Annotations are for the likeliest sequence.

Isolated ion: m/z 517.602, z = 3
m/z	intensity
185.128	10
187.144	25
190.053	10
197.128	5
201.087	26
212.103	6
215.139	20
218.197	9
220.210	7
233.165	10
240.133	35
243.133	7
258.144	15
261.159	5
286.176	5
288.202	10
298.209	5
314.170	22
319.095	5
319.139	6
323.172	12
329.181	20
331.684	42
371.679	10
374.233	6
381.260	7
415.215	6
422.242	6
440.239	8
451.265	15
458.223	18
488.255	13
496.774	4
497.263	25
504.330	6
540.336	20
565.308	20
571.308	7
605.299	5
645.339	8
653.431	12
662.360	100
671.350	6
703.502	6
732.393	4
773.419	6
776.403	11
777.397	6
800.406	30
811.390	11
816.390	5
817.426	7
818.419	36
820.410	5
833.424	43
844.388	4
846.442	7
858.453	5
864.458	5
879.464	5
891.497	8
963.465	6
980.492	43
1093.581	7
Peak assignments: 662.36 y5; 833.42 y7; 980.49 y8; 331.68 y5++; 240.13 b2-H2O; 201.09 internal AE; 314.17 internal IAE; 215.14 internal EI-CO; 329.18 b3; 565.31 y4; 458.22 b4; 451.27 y3; 258.14 b2; 323.17 y5-NH3++; 776.40 y6; 288.20 y2; 233.17 internal IF-CO; 185.13 internal IA; 645.34 y5-NH3; 1093.58 y9; 243.13 internal EI; 571.31 b5; 319.14 internal FGN; 963.47 y8-NH3; 212.10 internal NP; 816.39 y7-NH3; 261.16 internal IF
Top candidate: [+43.0058]-TIAEIFGNPNYLR, very strong, 99%
Elemental formula: C70H107N19O21; Matched intensity: 60%; From protein: 26S proteasome non-ATPase regulatory subunit 5 (PSMD5, Q16401); Protein positions: 468-480; Precursor neutral mass: 1549.784 Da; Residues the ladder does not order: T1-I2, L12-R13

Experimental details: Source species: Homo sapiens. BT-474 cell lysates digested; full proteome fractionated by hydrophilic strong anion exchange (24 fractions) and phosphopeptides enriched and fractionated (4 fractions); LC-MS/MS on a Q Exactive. Digest: trypsin. Tandem mass spectra were obtained by HCD.